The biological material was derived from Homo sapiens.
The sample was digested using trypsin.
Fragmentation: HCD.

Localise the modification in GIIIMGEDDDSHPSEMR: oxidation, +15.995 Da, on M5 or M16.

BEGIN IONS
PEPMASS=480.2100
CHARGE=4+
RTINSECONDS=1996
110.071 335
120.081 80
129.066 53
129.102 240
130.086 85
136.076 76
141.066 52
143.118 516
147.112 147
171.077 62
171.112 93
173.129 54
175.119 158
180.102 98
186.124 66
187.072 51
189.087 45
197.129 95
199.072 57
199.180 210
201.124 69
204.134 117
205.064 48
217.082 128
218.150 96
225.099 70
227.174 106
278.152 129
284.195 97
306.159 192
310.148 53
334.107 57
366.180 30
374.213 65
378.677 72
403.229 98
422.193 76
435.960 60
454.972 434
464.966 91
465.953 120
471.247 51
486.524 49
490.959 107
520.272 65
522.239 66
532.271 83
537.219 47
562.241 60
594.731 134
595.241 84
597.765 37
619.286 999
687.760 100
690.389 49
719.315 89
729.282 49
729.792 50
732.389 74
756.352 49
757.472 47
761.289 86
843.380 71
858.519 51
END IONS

Modification at M5 explains y2 at 306.159, y10^2+ at 594.731 and y5 at 619.286; modification at M16 does not. Result: site M5, GIIIM(ox)GEDDDSHPSEMR.

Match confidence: 0.90
Peaks accounted for:
immonium H	110.071
a2	143.118
b2	171.112
y1	175.119
internal GE	187.072
internal SE-CO	189.087
internal SE-H2O	199.072
internal II-CO	199.180
internal M(ox)G	205.064
internal SE	217.082
internal SH	225.099
internal II	227.174
b3	284.195
y2	306.159
y5^2+	310.148
internal M(ox)GE	334.107
internal IIM(ox)	374.213
y6^2+	378.677
y7^2+	422.193
y4	522.239
y9^2+	537.219
y10^2+	594.731
y5	619.286
y12^2+	687.760
y13-CH4SO^2+	729.282
y6	756.352
y13^2+	761.289
y7	843.380